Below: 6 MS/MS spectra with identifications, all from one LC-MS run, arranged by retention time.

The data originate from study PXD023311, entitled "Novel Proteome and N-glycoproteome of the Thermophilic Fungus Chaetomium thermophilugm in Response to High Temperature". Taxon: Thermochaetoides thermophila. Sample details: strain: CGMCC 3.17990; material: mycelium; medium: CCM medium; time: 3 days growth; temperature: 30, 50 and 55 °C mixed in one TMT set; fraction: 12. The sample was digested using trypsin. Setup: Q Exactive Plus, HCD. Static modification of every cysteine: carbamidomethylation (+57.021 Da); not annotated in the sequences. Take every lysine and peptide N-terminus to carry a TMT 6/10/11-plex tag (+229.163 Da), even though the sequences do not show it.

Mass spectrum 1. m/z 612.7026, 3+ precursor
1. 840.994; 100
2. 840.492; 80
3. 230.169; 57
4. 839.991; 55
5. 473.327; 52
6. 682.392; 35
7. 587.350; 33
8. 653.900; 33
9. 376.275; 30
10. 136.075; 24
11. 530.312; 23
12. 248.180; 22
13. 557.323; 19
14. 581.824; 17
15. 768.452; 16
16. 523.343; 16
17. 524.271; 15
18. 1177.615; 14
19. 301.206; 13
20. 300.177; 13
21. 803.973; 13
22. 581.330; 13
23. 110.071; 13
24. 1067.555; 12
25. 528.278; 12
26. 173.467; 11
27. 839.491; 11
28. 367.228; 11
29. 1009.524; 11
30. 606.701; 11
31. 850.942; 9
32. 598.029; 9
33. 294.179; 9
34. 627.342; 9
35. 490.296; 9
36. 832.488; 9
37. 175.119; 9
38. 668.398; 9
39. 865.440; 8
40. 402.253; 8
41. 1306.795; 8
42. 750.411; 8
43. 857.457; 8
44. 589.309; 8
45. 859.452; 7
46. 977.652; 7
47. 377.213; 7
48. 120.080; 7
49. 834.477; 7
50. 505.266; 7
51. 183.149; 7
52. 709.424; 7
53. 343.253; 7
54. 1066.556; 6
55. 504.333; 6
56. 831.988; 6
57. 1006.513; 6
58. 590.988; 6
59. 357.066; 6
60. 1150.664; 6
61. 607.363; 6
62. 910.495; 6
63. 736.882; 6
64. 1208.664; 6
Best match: ATQPTMFKPK (99%)
Mods: only the fixed ones
Observed mass: 1835.086 Da
Matched peaks:
- y1 +K, 376.275
- y2 +P, 473.327
- y4 +FK, 977.652
- y7 +PTM, 1306.795
- y7++, 653.900
- y9++ +TQ, 768.452
- b1 +A, 301.206
- b2 +T, 402.253
- b3 +Q, 530.312
- b6 +PTM, 859.452
- b7 +F, 1006.513
- b8++ +K, 682.392
- prec-H2O+++, 606.701
- int. PTMFK, 834.477
- imm F, 120.080
- tag ion, 230.169

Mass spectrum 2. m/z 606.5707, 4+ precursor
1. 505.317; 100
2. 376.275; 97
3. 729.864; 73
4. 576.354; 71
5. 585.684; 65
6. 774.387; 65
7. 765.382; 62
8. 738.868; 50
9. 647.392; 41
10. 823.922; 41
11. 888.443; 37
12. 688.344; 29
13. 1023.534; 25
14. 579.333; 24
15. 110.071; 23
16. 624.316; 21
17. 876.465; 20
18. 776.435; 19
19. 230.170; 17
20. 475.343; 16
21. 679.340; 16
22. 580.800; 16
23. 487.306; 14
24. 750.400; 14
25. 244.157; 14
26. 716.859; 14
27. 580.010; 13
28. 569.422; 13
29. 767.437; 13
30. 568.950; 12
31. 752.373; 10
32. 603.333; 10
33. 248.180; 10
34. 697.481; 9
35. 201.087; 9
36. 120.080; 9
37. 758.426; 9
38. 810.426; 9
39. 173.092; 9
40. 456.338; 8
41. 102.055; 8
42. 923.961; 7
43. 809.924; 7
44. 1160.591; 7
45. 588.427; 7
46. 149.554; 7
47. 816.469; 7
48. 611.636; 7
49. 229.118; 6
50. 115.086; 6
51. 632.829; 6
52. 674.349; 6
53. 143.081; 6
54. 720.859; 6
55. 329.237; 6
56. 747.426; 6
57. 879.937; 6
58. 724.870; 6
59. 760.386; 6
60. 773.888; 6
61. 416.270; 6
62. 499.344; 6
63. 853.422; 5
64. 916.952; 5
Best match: VSYPAEFHSQTAVEAAEK picked at isotope +1 (99%)
Mods: only the fixed ones
Observed mass: 2422.254 Da (M+1 peak)
Matched peaks:
- y1 +K, 376.275
- y2 +E, 505.317
- y3 +A, 576.354
- y4 +A, 647.392
- y5 +E, 776.435
- b1 +V, 329.237
- b2 +S, 416.270
- b3 +Y, 579.333
- b5 +PA, 747.426
- b6 +E, 876.465
- b7 +F, 1023.534
- b8 +H, 1160.591
- b8++, 580.800
- b9++ +S, 624.316
- b10++ +Q, 688.344
- b11++ +T, 738.868
- b12++ +A, 774.387
- b13++ +V, 823.922
- b14++ +E, 888.443
- b15++ +A, 923.961
- y2-H2O, 487.306
- y2-H2O++, 244.157
- y5-H2O, 758.426
- b10-H2O++, 679.340
- b11-H2O++, 729.864
- b12-H2O++, 765.382
- b14-NH3++, 879.937
- int. AA-CO, 115.086
- int. AA, 143.081
- int. TA, 173.092
- int. AE, 201.087
- int. VE, 229.118
- imm E, 102.055
- imm H, 110.071
- imm F, 120.080
- tag ion, 230.170

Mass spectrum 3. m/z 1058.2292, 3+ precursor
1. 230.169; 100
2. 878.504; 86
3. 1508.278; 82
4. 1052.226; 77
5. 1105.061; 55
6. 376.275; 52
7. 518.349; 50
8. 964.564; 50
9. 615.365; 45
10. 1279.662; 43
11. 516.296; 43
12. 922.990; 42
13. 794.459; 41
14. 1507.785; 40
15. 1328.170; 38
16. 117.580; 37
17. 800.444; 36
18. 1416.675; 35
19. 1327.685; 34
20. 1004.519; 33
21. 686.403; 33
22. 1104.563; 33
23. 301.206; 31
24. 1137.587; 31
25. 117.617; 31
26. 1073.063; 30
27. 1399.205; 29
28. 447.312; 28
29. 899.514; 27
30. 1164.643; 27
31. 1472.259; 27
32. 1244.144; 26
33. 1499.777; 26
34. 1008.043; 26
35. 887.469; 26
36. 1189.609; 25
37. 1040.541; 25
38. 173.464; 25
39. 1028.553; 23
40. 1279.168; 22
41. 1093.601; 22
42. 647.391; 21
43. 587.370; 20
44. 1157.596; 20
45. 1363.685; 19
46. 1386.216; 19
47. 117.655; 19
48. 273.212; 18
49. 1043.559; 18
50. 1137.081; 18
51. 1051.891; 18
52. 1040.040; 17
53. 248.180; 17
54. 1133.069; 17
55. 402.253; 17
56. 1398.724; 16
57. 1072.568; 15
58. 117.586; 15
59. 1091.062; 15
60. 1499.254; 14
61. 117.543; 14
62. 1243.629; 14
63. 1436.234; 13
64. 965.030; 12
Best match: ATNVANVEESGDKAYAEGLFEAAK picked at isotope +1 (99%)
Mods: only the fixed ones
Observed mass: 3171.666 Da (M+1 peak)
Matched peaks:
- y1 +K, 376.275
- y2 +A, 447.312
- y3 +A, 518.349
- y4 +E, 647.391
- y5 +F, 794.459
- y7 +GL, 964.564
- y8 +E, 1093.601
- y9 +A, 1164.643
- y12++ +KAY, 878.504
- y15++ +SGD, 1008.043
- y16++ +E, 1072.568
- y17++ +E, 1137.081
- y20++ +ANV, 1279.168
- y23++ +TNV, 1436.234
- b1 +A, 301.206
- b2 +T, 402.253
- b3 +N, 516.296
- b4 +V, 615.365
- b5 +A, 686.403
- b6 +N, 800.444
- b7 +V, 899.514
- b8 +E, 1028.553
- b9 +E, 1157.596
- b12 +SGD, 1416.675
- b13++ +K, 887.469
- b14++ +A, 922.990
- b15++ +Y, 1004.519
- b16++ +A, 1040.040
- b17++ +E, 1104.563
- b18++ +G, 1133.069
- b19++ +L, 1189.609
- a1, 273.212
- a4, 587.370
- prec-H2O+++, 1051.891
- prec-NH3+++, 1052.226
- tag ion, 230.169
- b16++ M+1, 1040.541
- y16++ M+1, 1073.063
- b17++ M+1, 1105.061
- y17++ M+1, 1137.587
- y20++ M+1, 1279.662

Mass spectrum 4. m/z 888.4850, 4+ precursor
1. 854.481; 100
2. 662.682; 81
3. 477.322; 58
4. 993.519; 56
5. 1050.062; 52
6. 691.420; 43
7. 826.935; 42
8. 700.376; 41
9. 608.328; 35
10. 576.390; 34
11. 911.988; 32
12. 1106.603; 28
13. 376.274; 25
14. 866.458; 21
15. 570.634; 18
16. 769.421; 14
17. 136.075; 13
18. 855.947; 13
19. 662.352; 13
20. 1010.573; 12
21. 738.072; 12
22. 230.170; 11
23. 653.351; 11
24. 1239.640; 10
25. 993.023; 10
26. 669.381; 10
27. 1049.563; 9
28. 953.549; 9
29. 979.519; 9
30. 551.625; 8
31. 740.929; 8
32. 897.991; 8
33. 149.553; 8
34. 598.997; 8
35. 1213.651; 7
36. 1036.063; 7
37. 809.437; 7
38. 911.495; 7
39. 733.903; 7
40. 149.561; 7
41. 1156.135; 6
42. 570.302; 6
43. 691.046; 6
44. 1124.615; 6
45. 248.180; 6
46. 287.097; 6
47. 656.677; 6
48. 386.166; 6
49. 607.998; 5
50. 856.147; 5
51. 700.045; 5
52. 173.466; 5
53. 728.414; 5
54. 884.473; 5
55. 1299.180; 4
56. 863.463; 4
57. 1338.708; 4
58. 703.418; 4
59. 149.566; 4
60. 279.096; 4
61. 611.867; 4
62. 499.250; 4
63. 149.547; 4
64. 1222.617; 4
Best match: AEVAQHKDEAN[Deamidated]GIYIIVDNGVYDVTK picked at isotope +1 (90%)
Mods: deamidation on N11
Observed mass: 3549.911 Da (M+1 peak)
Matched peaks:
- y1 +K, 376.274
- y2 +T, 477.322
- y3 +V, 576.390
- y4 +D, 691.420
- y5 +Y, 854.481
- y6 +V, 953.549
- y7 +G, 1010.573
- y8 +N, 1124.615
- y9 +D, 1239.640
- y10 +V, 1338.708
- b5, 728.414
- b7++ +HK, 611.867
- b8++ +D, 669.381
- b9++ +E, 733.903
- b10++ +A, 769.421
- b11++ +N[Deamidated], 826.935
- b11+++, 551.625
- b12+++ +G, 570.634
- b13++ +I, 911.988
- b13+++, 608.328
- b14++ +Y, 993.519
- b14+++, 662.682
- b15++ +I, 1050.062
- b15+++, 700.376
- b16++ +I, 1106.603
- b16+++, 738.072
- b17++ +V, 1156.135
- b18++ +D, 1213.651
- b18+++, 809.437
- b20++ +NG, 1299.180
- b20+++, 866.458
- y9-NH3, 1222.617
- int. YD, 279.096
- int. DNG, 287.097
- int. VDNG, 386.166
- imm Y, 136.075
- tag ion, 230.170

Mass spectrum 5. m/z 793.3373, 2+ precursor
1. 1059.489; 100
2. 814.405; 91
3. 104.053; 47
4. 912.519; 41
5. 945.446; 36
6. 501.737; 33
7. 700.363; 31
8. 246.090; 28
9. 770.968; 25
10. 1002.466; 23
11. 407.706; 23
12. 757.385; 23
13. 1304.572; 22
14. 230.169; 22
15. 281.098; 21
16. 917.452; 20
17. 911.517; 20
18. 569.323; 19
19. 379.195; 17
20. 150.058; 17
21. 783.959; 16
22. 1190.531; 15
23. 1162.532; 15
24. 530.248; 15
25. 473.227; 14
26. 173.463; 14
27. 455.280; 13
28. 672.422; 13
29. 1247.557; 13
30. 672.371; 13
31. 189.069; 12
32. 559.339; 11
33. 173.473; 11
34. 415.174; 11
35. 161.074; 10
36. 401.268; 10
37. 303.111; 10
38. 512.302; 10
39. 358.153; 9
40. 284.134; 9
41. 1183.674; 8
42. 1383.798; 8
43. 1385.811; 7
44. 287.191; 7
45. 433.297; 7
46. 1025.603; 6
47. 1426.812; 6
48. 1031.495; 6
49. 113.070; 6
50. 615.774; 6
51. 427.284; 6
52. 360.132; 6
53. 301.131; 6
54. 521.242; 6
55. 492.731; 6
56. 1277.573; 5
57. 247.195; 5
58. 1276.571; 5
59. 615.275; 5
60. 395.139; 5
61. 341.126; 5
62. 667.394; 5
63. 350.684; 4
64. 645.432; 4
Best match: GPAGGMGGMGGMGGMM picked at isotope +1 (99%)
Mods: only the fixed ones
Observed mass: 1584.660 Da (M+1 peak)
Matched peaks:
- y1 +M, 150.058
- y2 +M, 281.098
- y4 +GG, 395.139
- b1 +G, 287.191
- b3 +PA, 455.280
- b4 +G, 512.302
- b5 +G, 569.323
- b6 +M, 700.363
- b7 +G, 757.385
- b8 +G, 814.405
- b9 +M, 945.446
- b10 +G, 1002.466
- b11 +G, 1059.489
- b12 +M, 1190.531
- b13 +G, 1247.557
- b14 +G, 1304.572
- a3, 427.284
- a6, 672.371
- a9, 917.452
- a11, 1031.495
- a12, 1162.532
- a14, 1276.571
- int. GM-CO, 161.074
- int. GM, 189.069
- int. GGM, 246.090
- int. GGMG, 303.111
- imm M, 104.053
- tag ion, 230.169
- a14 M+1, 1277.573

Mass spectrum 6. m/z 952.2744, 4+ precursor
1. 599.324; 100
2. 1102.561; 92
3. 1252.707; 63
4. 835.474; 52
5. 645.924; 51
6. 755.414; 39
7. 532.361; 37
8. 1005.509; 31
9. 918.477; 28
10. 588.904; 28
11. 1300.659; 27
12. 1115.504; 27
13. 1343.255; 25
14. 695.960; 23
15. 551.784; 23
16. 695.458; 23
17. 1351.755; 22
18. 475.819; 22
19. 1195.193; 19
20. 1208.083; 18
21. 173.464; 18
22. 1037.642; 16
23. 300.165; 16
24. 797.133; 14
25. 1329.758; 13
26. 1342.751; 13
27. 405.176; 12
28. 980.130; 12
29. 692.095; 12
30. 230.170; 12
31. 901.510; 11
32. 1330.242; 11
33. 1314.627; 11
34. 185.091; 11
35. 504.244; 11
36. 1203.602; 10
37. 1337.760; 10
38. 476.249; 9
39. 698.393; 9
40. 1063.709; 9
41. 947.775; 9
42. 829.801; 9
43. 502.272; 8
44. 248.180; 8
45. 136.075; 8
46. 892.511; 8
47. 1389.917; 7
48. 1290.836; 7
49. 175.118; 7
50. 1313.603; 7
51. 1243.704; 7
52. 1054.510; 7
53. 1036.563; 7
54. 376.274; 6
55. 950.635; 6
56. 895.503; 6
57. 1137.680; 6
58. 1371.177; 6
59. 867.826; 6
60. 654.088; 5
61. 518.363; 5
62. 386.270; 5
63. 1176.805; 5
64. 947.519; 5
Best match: RPLILQLINVPKDDAEDDPTPSYGVPGQAAR picked at isotope +2 (99%)
Mods: only the fixed ones
Observed mass: 3805.068 Da (M+2 peak)
Matched peaks:
- y1 +R, 175.118
- y5, 502.272
- y6 +P, 599.324
- y6++, 300.165
- y7 +V, 698.393
- y8 +G, 755.414
- y9 +Y, 918.477
- y10 +S, 1005.509
- y11 +P, 1102.561
- y11++, 551.784
- y12 +T, 1203.602
- y13 +P, 1300.659
- y21++, 1208.083
- y23++ +NV, 1314.627
- y24++ +I, 1371.177
- b1 +R, 386.270
- b6, 950.635
- b6++, 475.819
- b7 +L, 1063.709
- b7++, 532.361
- b8 +I, 1176.805
- b8++, 588.904
- b9 +N, 1290.836
- b9++, 645.924
- b10 +V, 1389.917
- b10++, 695.458
- b13++ +PKD, 980.130
- b14++ +D, 1037.642
- b14+++, 692.095
- b16++ +AE, 1137.680
- b17++ +D, 1195.193
- b17+++, 797.133
- b18++ +D, 1252.707
- b18+++, 835.474
- b19+++ +P, 867.826
- b20++ +T, 1351.755
- b20+++, 901.510
- b18-H2O++, 1243.704
- b20-H2O++, 1342.751
- b20-NH3++, 1343.255
- prec-NH3++++, 947.519
- int. PS, 185.091
- int. PSYG, 405.176
- int. PSYGV, 504.244
- imm Y, 136.075
- tag ion, 230.170
- b10++ M+1, 695.960
- prec-NH3++++ M+1, 947.775